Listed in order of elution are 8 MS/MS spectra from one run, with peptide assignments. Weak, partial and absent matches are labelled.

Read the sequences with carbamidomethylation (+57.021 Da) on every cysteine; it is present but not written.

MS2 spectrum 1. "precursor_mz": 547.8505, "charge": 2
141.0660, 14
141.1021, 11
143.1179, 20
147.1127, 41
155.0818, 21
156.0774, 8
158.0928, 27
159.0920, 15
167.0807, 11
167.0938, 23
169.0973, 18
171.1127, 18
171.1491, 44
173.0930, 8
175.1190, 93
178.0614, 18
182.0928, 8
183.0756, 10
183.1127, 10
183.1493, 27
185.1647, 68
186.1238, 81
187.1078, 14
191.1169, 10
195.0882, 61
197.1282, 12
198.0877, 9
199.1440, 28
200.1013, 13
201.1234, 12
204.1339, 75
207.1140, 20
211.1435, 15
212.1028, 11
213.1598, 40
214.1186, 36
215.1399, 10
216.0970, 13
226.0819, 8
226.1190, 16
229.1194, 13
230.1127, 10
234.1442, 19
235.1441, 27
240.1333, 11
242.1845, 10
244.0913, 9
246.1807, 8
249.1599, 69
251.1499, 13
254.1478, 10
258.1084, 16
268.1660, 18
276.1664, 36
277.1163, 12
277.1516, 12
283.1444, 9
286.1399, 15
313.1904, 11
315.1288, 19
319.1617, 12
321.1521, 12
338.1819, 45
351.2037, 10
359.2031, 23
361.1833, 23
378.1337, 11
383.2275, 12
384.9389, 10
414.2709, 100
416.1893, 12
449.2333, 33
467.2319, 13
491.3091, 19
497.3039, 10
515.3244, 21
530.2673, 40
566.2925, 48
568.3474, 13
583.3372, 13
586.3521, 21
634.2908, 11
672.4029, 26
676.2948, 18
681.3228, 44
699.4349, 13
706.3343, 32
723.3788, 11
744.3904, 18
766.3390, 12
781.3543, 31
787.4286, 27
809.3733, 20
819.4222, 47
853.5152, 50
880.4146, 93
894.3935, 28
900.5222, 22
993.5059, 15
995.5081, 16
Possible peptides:
#1 LKGPLATPIGK (0.99)
Annotation: y(1) (147.1127), y(2)-18 (186.1238), y(2)-17 (187.1078), y(2) (204.1339), b(2) (242.1845), y(5)-18^2 (249.1599), y(4) (414.2709), y(10)^2 (491.3091), y(5)-18 (497.3039), y(5) (515.3244), y(6)-18 (568.3474), y(6) (586.3521), y(7) (699.4349), y(9) (853.5152)

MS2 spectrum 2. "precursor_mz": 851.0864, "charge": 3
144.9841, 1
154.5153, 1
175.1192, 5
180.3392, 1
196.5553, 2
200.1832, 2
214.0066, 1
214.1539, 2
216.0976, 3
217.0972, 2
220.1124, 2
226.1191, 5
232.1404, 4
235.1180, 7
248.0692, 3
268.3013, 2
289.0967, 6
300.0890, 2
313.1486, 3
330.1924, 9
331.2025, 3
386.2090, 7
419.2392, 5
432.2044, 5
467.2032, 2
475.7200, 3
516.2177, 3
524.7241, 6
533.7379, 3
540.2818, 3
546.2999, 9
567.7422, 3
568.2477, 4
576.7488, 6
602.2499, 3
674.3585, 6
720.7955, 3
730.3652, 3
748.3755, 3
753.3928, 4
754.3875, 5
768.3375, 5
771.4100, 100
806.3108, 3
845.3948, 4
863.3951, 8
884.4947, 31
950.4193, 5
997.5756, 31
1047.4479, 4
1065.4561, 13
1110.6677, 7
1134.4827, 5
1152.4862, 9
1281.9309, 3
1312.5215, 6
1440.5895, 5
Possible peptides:
#1 HPLANTNDSDSCQLIIPQSQVGR as its M+1 isotope (0.99)
Annotation: y(1) (175.1192), internal NT (216.0976), internal PQ (226.1191), y(2) (232.1404), b(2) (235.1180), internal SC (248.0692), internal CQ (289.0967), internal PQS (313.1486), b(3)-18 (330.1924), y(7)^2 (386.2090), b(4) (419.2392), b(8)^2 (432.2044), b(9)-17^2 (467.2032), b(9)^2 (475.7200), b(10)-17^2 (524.7241), y(5) (546.2999), b(11)-18^2 (567.7422), b(11)-18^2 iso1 (568.2477), b(11)^2 (576.7488), y(6) (674.3585), b(13)^2 (720.7955), b(7)-18 (730.3652), b(7) (748.3755), y(7)-18 (753.3928), y(7)-17 (754.3875), b(14)-18^2 (768.3375), y(7) (771.4100), b(8)-18 (845.3948), b(8) (863.3951), y(8) (884.4947), y(9) (997.5756), b(10)-18 (1047.4479), b(10) (1065.4561), y(10) (1110.6677), b(11)-18 (1134.4827), b(11) (1152.4862), b(12) (1312.5215), b(13) (1440.5895)

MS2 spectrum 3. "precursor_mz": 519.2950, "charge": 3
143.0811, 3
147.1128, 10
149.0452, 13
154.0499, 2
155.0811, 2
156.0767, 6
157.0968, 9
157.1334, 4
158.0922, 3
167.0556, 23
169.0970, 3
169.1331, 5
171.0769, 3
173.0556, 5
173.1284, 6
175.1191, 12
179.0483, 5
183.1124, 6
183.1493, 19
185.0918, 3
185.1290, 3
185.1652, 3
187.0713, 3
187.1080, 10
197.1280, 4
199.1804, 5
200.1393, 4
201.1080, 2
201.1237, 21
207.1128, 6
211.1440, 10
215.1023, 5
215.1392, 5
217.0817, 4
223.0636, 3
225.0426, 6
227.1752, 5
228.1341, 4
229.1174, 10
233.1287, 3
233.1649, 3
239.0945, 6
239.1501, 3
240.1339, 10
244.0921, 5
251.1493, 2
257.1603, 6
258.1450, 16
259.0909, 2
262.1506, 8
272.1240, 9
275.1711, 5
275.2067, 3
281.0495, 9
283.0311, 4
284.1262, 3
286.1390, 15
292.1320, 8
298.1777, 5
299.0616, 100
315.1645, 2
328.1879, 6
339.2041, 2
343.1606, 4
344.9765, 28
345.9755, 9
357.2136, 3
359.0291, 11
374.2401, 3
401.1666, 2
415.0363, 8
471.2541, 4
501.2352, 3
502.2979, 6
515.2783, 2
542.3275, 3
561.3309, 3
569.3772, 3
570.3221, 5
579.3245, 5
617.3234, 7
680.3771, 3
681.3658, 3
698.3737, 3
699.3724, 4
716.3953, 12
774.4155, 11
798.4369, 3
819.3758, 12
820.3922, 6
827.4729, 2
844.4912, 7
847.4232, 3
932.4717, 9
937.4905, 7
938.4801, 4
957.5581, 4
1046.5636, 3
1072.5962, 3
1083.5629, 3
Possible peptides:
#1 VGDIVDIKVN[Deamidated]GAVQK (0.90)
Annotation: y(1) (147.1128), b(2) (157.0968), y(2)-18 (257.1603), y(2)-17 (258.1450), b(3) (272.1240), y(2) (275.1711), y(3)-17 (357.2136), y(3) (374.2401), y(5) (502.2979), y(6) (617.3234), y(7)-17 (699.3724), y(7) (716.3953), y(8) (844.4912), y(10) (1072.5962)

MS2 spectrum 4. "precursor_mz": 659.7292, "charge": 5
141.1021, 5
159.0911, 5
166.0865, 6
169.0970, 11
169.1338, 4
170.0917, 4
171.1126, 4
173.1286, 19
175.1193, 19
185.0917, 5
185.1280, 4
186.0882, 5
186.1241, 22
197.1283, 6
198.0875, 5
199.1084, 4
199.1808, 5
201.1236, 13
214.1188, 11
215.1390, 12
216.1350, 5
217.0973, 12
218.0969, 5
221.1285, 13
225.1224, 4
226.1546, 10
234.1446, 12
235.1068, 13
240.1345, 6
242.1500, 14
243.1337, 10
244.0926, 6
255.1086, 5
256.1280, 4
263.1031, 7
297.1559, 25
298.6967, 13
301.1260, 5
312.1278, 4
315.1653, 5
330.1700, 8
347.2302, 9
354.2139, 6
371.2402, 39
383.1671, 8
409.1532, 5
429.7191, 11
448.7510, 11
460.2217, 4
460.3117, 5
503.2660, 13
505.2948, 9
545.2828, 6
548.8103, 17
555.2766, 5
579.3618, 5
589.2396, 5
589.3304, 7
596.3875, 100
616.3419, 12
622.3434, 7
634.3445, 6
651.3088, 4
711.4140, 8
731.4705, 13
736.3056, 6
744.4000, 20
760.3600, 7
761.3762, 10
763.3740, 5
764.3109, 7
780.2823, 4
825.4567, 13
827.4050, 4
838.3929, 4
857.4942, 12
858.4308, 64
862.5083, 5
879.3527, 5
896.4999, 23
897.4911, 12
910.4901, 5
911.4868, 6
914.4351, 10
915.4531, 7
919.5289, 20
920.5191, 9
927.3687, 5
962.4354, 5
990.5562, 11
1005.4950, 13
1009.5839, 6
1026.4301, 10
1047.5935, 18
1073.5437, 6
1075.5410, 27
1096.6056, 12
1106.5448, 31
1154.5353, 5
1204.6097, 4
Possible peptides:
#1 FDSNYHYVKPTLQDNQTFSLANDPKPVR (0.99)
Annotation: y(1) (175.1193), y(3)^2 (186.1241), a(2) (235.1068), b(2) (263.1031), y(5)^2 (298.6967), y(3)-17 (354.2139), y(3) (371.2402), y(8)^2 (448.7510), y(9)^2 (505.2948), y(10)^2 (548.8103), internal PTLQD (555.2766), y(5)-17 (579.3618), y(5) (596.3875), y(11)^2 (622.3434), y(6) (711.4140), a(6) (736.3056), b(6) (764.3109), y(7) (825.4567), y(8) (896.4999), y(16)^2 (915.4531), b(7) (927.3687), y(9) (1009.5839), b(8) (1026.4301), y(10) (1096.6056), b(9) (1154.5353)

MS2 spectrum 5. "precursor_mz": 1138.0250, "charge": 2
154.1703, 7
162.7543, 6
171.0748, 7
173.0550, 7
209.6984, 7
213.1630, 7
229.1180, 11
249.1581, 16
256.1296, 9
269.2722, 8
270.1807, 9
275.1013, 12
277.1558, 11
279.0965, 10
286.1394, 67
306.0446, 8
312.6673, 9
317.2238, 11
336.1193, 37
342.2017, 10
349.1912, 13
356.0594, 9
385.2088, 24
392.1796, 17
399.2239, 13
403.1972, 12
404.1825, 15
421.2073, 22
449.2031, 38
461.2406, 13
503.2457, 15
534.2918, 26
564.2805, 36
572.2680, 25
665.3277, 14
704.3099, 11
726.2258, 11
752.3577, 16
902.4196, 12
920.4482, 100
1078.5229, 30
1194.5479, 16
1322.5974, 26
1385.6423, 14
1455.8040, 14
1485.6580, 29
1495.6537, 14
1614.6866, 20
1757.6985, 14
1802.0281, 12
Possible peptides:
#1 LYDGLVEYEDGTPASTSQMAK (0.99)
Annotation: internal DG (173.0550), internal VE (229.1180), a(2) (249.1581), internal GTP (256.1296), internal GLV (270.1807), b(2) (277.1558), internal YD (279.0965), internal DGL (286.1394), internal YDG (336.1193), internal LVE (342.2017), y(3) (349.1912), internal DGLV (385.2088), b(3) (392.1796), internal GLVE (399.2239), a(4) (421.2073), b(4) (449.2031), y(5) (564.2805), internal PASTSQ (572.2680), y(6) (665.3277), y(7) (752.3577), y(9) (920.4482), y(11) (1078.5229), y(13) (1322.5974), y(14) (1485.6580), y(15) (1614.6866)

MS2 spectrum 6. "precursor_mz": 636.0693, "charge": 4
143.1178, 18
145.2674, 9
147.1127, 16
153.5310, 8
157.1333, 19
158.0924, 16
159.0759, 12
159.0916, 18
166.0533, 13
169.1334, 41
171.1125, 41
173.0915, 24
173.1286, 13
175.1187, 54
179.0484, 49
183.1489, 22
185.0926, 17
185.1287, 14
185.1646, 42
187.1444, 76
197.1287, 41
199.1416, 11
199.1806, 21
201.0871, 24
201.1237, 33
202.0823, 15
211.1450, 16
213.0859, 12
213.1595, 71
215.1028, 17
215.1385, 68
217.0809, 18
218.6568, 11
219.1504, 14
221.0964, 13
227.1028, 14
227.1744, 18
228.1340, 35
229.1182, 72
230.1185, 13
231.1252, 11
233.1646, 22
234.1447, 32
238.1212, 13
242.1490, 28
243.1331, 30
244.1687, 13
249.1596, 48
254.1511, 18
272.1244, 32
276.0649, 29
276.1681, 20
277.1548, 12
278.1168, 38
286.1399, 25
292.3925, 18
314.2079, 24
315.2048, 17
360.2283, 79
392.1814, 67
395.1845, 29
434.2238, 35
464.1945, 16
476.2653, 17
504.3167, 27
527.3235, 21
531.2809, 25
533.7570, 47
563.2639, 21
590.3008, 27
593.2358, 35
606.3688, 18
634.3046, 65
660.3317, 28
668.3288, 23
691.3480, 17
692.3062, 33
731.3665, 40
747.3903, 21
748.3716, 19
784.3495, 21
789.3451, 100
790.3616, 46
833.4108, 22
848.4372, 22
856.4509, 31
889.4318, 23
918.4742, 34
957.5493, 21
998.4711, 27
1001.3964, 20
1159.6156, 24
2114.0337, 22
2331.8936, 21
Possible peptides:
#1 KHHQTYVN[Deamidated]GLNSALETIAEAESK (0.80)
#2 something else (0.20)
Annotation: y(1) (147.1127), y(3)-18^2 (173.0915), y(2) (234.1447), y(4) (434.2238), b(4) (531.2809), b(9)^2 (533.7570), y(5) (563.2639), b(10)^2 (590.3008), y(6) (634.3046), b(18)^3 (660.3317), y(7) (747.3903), y(8) (848.4372), b(16)-17^2 (889.4318)

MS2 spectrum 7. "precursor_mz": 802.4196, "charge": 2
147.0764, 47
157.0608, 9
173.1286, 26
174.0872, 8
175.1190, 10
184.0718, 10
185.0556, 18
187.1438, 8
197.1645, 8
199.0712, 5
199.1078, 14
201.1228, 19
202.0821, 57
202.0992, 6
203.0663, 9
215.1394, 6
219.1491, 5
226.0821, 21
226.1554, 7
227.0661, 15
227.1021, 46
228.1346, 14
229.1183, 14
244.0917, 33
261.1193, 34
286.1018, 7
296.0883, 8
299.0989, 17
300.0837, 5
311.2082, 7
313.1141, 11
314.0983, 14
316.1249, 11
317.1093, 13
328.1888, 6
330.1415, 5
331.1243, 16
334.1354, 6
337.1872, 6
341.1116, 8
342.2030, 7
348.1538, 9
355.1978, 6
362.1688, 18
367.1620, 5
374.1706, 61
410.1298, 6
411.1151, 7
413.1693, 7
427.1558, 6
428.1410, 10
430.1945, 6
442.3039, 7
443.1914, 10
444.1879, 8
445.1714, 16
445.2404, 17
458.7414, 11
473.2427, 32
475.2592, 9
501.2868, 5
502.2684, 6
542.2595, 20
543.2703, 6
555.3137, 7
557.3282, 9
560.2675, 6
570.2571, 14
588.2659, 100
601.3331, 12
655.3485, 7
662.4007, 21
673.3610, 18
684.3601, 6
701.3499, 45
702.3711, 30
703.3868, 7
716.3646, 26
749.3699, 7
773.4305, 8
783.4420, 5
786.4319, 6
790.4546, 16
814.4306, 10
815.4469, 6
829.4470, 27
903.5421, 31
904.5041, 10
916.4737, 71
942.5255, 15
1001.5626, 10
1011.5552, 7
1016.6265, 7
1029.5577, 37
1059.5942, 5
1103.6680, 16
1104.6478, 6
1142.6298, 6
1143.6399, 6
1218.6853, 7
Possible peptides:
#1 SLKPEFVDIINSNQ (0.99)
Annotation: y(1) (147.0764), a(2) (173.1286), b(2) (201.1228), y(2)-17 (244.0917), y(2) (261.1193), b(3)-18 (311.2082), internal NSN (316.1249), internal VDI (328.1888), y(3)-18 (330.1415), y(3)-17 (331.1243), internal KPE-18 (337.1872), internal DII (342.2030), y(3) (348.1538), internal KPE (355.1978), internal FVD (362.1688), internal PEF (374.1706), y(4)-18 (444.1879), y(4)-17 (445.1714), b(8)^2 (458.7414), internal KPEF (502.2684), b(5) (555.3137), internal PEFVD (588.2659), b(6)-18 (684.3601), internal PEFVDI (701.3499), b(6) (702.3711), b(7)-18 (783.4420), b(8) (916.4737), a(9) (1001.5626), b(9)-18 (1011.5552), b(9) (1029.5577), b(10) (1142.6298), b(10) iso1 (1143.6399)

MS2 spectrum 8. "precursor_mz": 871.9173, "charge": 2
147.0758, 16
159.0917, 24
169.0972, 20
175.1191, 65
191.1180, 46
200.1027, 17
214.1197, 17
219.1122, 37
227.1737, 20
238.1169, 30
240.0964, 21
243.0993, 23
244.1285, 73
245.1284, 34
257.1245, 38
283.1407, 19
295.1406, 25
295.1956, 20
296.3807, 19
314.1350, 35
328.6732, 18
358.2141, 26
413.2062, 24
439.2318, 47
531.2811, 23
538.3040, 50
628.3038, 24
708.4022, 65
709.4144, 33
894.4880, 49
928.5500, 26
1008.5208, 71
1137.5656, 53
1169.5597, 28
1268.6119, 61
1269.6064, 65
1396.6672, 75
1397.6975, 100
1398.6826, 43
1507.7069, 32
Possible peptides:
#1 FAQGAMENWGLVTYR (0.99)
Annotation: imm(W) (159.0917), y(1) (175.1191), a(2) (191.1180), internal AQ (200.1027), b(2) (219.1122), internal AQG (257.1245), y(3) (439.2318), y(4) (538.3040), y(6) (708.4022), y(7) (894.4880), y(8) (1008.5208), y(9) (1137.5656), y(10) (1268.6119), y(10) iso1 (1269.6064), y(12) (1396.6672), y(13)-17 (1507.7069)

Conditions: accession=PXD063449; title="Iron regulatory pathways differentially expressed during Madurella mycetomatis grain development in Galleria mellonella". Sample from Madurella mycetomatis. Madurella mycetomatis grain formation was studied in a Galleria mellonella larval infection model by transcriptomics. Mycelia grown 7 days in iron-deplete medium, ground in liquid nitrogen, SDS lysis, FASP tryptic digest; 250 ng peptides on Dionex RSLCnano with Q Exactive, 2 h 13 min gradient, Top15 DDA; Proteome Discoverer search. Sample conditions: strain: MM55; material: mycelia; treatment: iron limitation; time: 7 days; medium: iron-deplete yeast nitrogen base with glucose and glutamine, pH 6.5; extract: SDS lysate, FASP tryptic digest. The sample was digested using trypsin. These are HCD spectra acquired on Q Exactive.